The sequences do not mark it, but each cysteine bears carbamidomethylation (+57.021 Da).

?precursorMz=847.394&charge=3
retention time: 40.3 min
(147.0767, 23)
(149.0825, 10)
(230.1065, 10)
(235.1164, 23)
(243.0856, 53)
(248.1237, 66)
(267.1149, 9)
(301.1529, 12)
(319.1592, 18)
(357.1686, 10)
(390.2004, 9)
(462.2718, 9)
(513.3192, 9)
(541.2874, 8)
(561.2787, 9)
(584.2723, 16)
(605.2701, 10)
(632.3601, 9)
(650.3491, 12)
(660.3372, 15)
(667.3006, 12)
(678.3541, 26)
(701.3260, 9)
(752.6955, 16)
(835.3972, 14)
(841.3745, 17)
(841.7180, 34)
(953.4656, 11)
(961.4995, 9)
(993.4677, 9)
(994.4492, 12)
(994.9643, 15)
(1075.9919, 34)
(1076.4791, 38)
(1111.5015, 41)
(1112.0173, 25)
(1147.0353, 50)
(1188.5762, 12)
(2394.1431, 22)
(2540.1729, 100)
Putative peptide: HPSLSGVPEGM[+15.9949]WAVGGHSAGGYAATQ
ID confidence: 0.85
Other candidates: anything else (0.15)
Theoretical neutral mass: 2539.1550 Da | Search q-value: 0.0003 | Observed mass: 2539.160 Da | Cleavage: one end was not made by the enzyme | Order taken from the database: H1-P2, S3-V7, P8-V14, G15-A19
Peak assignments:
- 147.0767: y1
- 235.1164: b2
- 248.1237: y2
- 301.1529: y3-H2O
- 319.1592: y3
- 390.2004: y4
- 561.2787: b6-H2O
- 660.3372: b7-H2O
- 667.3006: y7
- 678.3541: b7
- 841.3745: parent-H2O³⁺
- 841.7180: parent-NH3³⁺
- 994.4492: b21²⁺
- 1075.9919: b22²⁺
- 1076.4791: y12
- 1111.5015: b23²⁺
- 1147.0353: b24²⁺

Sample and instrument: The sample: organism: Physcomitrella patens. Proteins were digested with trypsin. Note that the instrument was TripleTOF 5600.